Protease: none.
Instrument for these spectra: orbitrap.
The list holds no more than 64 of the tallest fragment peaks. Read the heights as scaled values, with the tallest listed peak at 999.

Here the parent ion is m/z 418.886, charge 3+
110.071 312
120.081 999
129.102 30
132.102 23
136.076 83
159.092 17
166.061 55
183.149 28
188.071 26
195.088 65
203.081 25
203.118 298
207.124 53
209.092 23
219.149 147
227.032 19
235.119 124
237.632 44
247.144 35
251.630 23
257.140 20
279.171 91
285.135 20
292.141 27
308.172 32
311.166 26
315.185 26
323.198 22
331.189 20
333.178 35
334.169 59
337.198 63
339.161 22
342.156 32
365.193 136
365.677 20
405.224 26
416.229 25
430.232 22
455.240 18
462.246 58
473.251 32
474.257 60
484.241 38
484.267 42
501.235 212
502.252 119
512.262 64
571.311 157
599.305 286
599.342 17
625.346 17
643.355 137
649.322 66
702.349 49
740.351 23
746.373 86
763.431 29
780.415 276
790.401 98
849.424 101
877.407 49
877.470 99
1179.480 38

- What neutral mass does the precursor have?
  From (m/z − 1.00728) × 3 we get 1253.636 Da.

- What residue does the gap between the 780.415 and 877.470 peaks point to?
  The spacing of 97.055 matches proline (P), whose residue mass is 97.053.

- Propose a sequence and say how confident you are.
    VFMPHGLGHFL - very strong

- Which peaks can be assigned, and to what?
  imm H	110.071
imm F	120.081
y1	132.102
internal HG	195.088
internal PH-CO	207.124
a2	219.149
internal PH	235.119
b2	247.144
internal HF-CO	257.140
y2	279.171
internal HF	285.135
internal PHG	292.141
internal HGL	308.172
internal GHF	342.156
internal HGLG	365.193
internal PHGL	405.224
y3	416.229
y4-H2O	455.240
internal PHGLG	462.246
y4	473.251
internal PHGLGH	599.305
y6	643.355
y7	780.415
y8	877.470

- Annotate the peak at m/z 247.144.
  The signal at m/z 247.144 corresponds to b2, namely the first 2 residues (VF), charge 1+.

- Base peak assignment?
  The ion observed at m/z 120.081 is imm F. It represents the immonium ion of phenylalanine.

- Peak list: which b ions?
  b2.

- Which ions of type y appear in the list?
  y1, y2, y3, y4, y6, y7 and y8.